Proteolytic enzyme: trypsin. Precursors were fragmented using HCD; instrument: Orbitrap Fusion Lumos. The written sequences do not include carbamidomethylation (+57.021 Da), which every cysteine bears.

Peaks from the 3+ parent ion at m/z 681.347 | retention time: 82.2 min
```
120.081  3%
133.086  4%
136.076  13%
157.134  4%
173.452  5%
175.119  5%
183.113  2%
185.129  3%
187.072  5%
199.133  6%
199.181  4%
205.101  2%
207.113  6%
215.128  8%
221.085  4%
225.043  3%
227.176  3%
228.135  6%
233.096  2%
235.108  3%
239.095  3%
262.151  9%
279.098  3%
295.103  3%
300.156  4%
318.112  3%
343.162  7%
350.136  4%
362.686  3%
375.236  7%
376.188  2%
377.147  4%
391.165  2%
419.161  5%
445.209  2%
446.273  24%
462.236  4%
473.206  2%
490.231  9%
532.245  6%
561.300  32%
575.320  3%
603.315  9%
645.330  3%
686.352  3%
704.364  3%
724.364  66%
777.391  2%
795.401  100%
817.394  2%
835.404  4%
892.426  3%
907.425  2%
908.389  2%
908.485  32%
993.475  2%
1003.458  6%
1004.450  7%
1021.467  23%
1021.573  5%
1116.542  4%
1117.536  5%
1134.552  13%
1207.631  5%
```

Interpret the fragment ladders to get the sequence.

A precursor at m/z 681.347 with charge 3+ means a neutral mass of 2041.019 Da.

The y ladder begins at 19.018 (water plus a proton) and is read from the C-terminus:
y1 175.119: +156.101 = R
y2 262.151: +87.032 = S
y3 375.236: +113.085 = L/I
y4 446.273: +71.037 = A
y5 561.300: +115.027 = D
y6 724.364: +163.064 = Y
y7 795.401: +71.037 = A
y8 908.485: +113.084 = L/I
y9 1021.573: +113.088 = L/I
y11 1207.631: +186.058 = possibly A + D, or E + G (order not shown)
Remaining mass between the last y ion and MH+: 834.40 = an unresolved gap

b-ion ladder, read starting at the N-terminus, from a single proton (1.007):
b2 228.135: +227.128 = possibly A + R, or L/I + N, or Q + V (order not shown)
b3 343.162: +115.027 = D
b4 490.231: +147.069 = F
b5 603.315: +113.084 = L/I
b6 704.364: +101.049 = T
b7 835.404: +131.040 = M
b8 892.426: +57.022 = G
b9 1021.467: +129.041 = E
b10 1134.552: +113.085 = L/I

Reading, N- to C-terminus: [227.128 Da]DFLTMGELLAYDALSR (unresolved stretches are given as masses). Leu and Ile weigh the same, so both are written L.

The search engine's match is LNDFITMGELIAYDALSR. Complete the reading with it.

LN accounts for the 227.128 gap (calc. 227.127).
Whole peptide: calculated 2041.019 Da, measured 2041.019.

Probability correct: 0.99
Peak assignments: 120.081 imm(F), 136.076 imm(Y), 157.134 int. IA-CO, 175.119 y1+, 185.129 int. IA, 187.072 int. GE, 199.181 int. LI-CO, 205.101 int. TM-CO, 207.113 int. AY-CO, 215.128 y4-NH3++, 227.176 int. LI, 228.135 b2+, 233.096 int. TM, 235.108 int. AY, 262.151 y2+, 279.098 int. YD, 300.156 int. GEL, 318.112 int. MGE, 343.162 b3+, 350.136 int. AYD, 362.686 y6++, 375.236 y3+, 376.188 int. DFI, 377.147 int. NDF, 419.161 int. TMGE, 446.273 y4+, 462.236 a4+, 473.206 b4-NH3+, 490.231 b4+, 561.300 y5+, 575.320 a5+, 603.315 b5+, 686.352 b6-H2O+, 704.364 b6+, 724.364 y6+, 777.391 y7-H2O+, 795.401 y7+, 817.394 b7-H2O+, 835.404 b7+, 892.426 b8+, 908.485 y8+, 993.475 a9+, 1003.458 b9-H2O+, 1004.450 b9-NH3+, 1021.467 b9+, 1021.573 y9+, 1116.542 b10-H2O+, 1117.536 b10-NH3+, 1134.552 b10+, 1207.631 y11+